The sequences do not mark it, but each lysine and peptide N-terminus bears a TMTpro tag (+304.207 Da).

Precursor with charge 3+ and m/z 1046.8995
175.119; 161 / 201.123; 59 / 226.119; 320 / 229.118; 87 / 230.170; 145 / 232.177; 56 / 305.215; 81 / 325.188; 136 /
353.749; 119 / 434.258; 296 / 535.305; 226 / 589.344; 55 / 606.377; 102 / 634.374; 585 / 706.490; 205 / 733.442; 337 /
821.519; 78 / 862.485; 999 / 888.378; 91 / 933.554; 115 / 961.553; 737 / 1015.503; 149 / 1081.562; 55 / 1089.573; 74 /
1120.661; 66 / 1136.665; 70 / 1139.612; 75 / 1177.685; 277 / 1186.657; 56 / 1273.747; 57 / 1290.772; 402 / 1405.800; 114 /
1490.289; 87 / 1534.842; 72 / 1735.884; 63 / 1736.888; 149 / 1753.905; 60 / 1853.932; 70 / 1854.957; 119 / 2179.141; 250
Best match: ETVVEVPQVTW[+31.9898]EDIGGLEDVKR 90%
Modifications: dioxidation on W11
Monoisotopic mass: 3137.6742 Da
Explained intensity: 81%
Cleavages seen: 15 of 21
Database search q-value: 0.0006
Species: Mus musculus
Measured neutral mass: 3137.677 Da
Order not shown by the fragments: P7-Q8, V9-W11, G16-E18, V20-K21
Interpreted peaks:
175.119; 161 = y1 / 201.123; 59 = internal TV / 226.119; 320 = internal PQ / 229.118; 87 = internal VE / 230.170; 145 = ? / 232.177; 56 = ? / 305.215; 81 = tag ion / 325.188; 136 = internal VPQ /
353.749; 119 = y3++ / 434.258; 296 = b1 / 535.305; 226 = b2 / 589.344; 55 = y8++ / 606.377; 102 = a3 / 634.374; 585 = b3 / 706.490; 205 = y3 / 733.442; 337 = b4 /
821.519; 78 = y4 / 862.485; 999 = b5 / 888.378; 91 = ? / 933.554; 115 = a6 / 961.553; 737 = b6 / 1015.503; 149 = ? / 1081.562; 55 = ? / 1089.573; 74 = y16++ /
1120.661; 66 = y7 / 1136.665; 70 = ? / 1139.612; 75 = ? / 1177.685; 277 = y8 / 1186.657; 56 = b8 / 1273.747; 57 = y9-NH3 / 1290.772; 402 = y9 / 1405.800; 114 = y10 /
1490.289; 87 = ? / 1534.842; 72 = y11 / 1735.884; 63 = y12-NH3 / 1736.888; 149 = ? / 1753.905; 60 = ? / 1853.932; 70 = ? / 1854.957; 119 = ? / 2179.141; 250 = ?

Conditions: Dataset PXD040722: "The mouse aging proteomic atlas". Species sampled: Mus musculus. Sample conditions: strain: C57BL/6J; genotype: wild type; mixed in run: ages 6, 15, 24 and 30 months. The protease used was trypsin. The instrument used was Orbitrap Fusion Lumos.